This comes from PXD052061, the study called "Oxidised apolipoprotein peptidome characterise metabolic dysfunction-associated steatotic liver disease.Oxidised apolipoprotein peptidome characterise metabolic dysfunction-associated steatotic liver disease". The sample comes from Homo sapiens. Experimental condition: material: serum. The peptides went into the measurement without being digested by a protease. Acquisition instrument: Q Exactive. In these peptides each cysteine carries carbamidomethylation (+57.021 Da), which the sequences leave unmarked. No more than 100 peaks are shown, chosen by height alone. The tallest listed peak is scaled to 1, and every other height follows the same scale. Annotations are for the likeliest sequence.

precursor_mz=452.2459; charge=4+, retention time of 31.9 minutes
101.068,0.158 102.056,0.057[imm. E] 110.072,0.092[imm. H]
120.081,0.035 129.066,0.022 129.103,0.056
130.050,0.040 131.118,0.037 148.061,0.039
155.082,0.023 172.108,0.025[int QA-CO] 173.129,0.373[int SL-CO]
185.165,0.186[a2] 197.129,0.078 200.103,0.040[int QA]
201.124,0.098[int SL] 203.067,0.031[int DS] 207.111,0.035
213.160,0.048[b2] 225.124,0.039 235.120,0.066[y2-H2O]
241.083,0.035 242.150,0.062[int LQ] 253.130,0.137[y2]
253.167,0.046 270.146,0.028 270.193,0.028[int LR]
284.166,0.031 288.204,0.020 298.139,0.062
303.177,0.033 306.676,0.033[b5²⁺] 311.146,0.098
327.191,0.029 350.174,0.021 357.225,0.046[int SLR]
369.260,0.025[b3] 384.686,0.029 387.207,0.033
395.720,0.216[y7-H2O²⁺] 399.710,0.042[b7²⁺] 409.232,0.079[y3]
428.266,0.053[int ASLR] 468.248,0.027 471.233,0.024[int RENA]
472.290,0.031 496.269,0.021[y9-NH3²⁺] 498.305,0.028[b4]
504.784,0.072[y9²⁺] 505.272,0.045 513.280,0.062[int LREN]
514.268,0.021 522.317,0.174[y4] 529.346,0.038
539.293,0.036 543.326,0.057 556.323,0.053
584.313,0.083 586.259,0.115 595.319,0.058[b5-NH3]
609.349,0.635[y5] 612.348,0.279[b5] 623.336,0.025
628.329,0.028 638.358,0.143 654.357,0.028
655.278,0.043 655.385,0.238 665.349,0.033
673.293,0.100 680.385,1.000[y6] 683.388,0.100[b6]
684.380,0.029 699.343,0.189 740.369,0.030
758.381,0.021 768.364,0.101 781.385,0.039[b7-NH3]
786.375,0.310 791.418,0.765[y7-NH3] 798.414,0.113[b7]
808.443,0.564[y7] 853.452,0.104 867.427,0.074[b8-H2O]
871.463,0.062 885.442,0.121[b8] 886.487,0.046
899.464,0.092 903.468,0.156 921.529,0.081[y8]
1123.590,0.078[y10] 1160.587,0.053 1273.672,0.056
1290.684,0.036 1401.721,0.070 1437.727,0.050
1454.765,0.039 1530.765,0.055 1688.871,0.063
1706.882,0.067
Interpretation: VLRENADSLQASLRPH (99%)
Elemental formula: C76H128N26O25; Calculated monoisotopic mass: 1804.9544 Da; Error: +0.1 ppm; Explained intensity: 61%; Bond coverage: 13 of 15; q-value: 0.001; Source protein: Apolipoprotein A-IV (APOA4, P06727); Residues: 167-182; Organism: Homo sapiens; Observed mass: 1804.954 Da